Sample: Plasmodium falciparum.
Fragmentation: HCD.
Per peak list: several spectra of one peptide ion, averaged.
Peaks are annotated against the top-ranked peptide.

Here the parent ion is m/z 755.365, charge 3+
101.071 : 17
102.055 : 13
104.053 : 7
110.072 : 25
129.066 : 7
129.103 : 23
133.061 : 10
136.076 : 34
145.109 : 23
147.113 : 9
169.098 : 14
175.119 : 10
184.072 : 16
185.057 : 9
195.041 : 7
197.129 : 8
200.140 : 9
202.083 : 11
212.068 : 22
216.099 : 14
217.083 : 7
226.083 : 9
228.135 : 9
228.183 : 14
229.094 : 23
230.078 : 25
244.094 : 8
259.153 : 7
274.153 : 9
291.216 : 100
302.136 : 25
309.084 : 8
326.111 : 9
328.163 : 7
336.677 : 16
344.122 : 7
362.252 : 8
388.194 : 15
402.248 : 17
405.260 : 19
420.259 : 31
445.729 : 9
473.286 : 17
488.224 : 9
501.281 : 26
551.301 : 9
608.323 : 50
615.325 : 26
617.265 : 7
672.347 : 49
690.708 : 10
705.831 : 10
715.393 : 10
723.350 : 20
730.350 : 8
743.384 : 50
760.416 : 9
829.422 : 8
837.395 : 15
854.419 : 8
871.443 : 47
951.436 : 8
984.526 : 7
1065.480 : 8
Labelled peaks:
- y(1), 291.216
- y(2), 420.259
- y(3), 551.301
- y(4), 608.323
- y(5), 723.350
- y(6), 837.395
- y(7), 951.436
- y(8), 1065.480
- b(1), 274.153
- b(2), 388.194
- b(3), 501.281
- b(4), 615.325
- b(5), 672.347
- b(6), 743.384
- b(7), 871.443
- b(8), 984.526
- y(2)-H2O, 402.248
- b(7)-NH3, 854.419
- a(3), 473.286
- a(6), 715.393
- internal GA, 129.066
- internal NI-CO, 200.140
- internal ND-CO, 202.083
- internal TN, 216.099
- internal NI, 228.135
- internal NN, 229.094
- internal ND, 230.078
- internal NND, 344.122
- imm(Q), 101.071
- imm(E), 102.055
- imm(M), 104.053
- tag ion, 145.109
Possible sequences: {"(+144.10)-ENINGAQLTNNNNDGMEK(+144.10)": "99%"}
Theoretical neutral mass: 2263.0743 Da
Bond coverage: 16 of 17